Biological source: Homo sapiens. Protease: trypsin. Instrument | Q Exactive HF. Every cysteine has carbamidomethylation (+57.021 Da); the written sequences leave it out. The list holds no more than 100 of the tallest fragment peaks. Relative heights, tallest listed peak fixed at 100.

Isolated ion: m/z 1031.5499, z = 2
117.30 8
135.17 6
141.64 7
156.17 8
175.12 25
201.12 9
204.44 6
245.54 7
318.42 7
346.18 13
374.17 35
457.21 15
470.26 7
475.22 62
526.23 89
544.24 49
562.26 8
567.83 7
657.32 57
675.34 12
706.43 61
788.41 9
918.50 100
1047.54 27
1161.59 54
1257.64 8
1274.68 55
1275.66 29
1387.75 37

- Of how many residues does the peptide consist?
  The peptide has 18 residues.

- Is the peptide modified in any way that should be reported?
  Yes, the peptide bears cyclisation to pyroglutamate on the N-terminus.

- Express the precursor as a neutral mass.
  2061.085 Da; that is (m/z − 1.00728) times 2.

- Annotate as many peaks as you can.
  m/z 918.50: y8
m/z 475.22: b4
m/z 706.43: y6
m/z 657.32: b6-H2O
m/z 1274.68: y11
m/z 1161.59: y10
m/z 544.24: b5-H2O
m/z 1387.75: y12
m/z 374.17: b3
m/z 1047.54: y9
m/z 175.12: y1
m/z 457.21: b4-H2O
m/z 346.18: a3
m/z 675.34: b6
m/z 201.12: internal VT
m/z 788.41: b7
m/z 1257.64: y11-NH3
m/z 562.26: b5
m/z 470.26: internal LLNE

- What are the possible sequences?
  {"[-17.0265]-QYVTSLLLNEPDGTFLLR": "99%"}

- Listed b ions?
  b3, b4, b5, b6 and b7.

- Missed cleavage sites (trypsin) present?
  No missed sites.